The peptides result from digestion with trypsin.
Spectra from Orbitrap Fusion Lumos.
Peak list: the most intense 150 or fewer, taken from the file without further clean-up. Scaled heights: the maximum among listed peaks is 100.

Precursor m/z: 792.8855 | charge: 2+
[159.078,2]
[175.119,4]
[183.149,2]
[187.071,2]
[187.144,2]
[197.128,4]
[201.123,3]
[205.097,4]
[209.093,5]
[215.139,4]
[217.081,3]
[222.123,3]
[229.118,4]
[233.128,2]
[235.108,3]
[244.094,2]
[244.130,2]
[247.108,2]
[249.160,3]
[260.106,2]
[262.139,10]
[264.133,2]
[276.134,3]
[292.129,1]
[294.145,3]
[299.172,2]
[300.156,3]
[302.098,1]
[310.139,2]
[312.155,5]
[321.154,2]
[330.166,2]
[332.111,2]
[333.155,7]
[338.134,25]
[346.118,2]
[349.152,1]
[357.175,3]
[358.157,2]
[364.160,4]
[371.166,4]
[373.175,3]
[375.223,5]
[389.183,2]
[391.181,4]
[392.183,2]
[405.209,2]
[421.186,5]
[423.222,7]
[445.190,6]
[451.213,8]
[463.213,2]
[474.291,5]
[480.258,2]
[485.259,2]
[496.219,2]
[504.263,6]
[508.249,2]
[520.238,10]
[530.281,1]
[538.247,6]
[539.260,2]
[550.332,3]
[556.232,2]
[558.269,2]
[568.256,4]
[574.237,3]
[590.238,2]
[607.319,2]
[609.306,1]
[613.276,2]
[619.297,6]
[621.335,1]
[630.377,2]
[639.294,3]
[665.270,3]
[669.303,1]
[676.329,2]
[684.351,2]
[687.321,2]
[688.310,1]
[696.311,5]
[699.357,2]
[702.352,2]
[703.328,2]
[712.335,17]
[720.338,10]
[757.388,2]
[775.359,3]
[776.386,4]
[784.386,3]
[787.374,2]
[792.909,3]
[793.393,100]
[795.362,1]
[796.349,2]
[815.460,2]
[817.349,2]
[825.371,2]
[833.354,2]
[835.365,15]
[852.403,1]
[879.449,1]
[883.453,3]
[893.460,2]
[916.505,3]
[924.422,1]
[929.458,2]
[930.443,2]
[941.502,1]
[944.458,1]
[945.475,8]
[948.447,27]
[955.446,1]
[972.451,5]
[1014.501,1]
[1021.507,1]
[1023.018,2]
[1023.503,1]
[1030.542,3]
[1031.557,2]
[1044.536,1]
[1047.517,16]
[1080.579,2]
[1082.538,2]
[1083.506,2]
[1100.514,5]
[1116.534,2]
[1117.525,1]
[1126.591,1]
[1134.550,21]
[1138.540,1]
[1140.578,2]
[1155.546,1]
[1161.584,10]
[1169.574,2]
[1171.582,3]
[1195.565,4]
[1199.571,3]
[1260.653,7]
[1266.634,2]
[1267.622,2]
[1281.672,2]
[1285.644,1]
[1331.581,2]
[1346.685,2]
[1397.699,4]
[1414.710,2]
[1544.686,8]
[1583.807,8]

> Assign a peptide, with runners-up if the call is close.
[Gln->pyro-Glu]-QPELSVLDTDLEDK
Confidence: 99%

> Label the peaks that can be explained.
262.139 y2 +DK, 391.181 y3 +E, 504.263 y4 +L, 619.297 y5 +D, 720.338 y6 +T, 835.365 y7 +D, 948.447 y8 +L, 1047.517 y9 +V, 1134.550 y10 +S, 209.093 b2 +[Gln->pyro-Glu]-QP, 338.134 b3 +E, 451.213 b4 +L, 538.247 b5 +S, 244.130 y2-H2O, 373.175 y3-H2O, 817.349 y7-H2O, 930.443 y8-H2O, 1116.534 y10-H2O, 520.238 b5-H2O, 310.139 a3, 423.222 a4, 201.123 internal-LS, 217.081 internal-DT, 229.118 internal-LD, 312.155 internal-ELS-H2O, 330.166 internal-ELS, 358.157 internal-DLE, 445.190 internal-LDTD, 392.183 y3 M+1
Probably co-isolated: FGQYIDALAHVMNTGQGVVLDK, 3+, precursor 792.74. Ions: 205.097 b2, 333.155 b3, 375.223 y3, 474.291 y4, 496.219 b4, 630.377 y6, 795.362 b7, 815.460 y8, 916.505 y9, 1161.584 y11, 1260.653 y12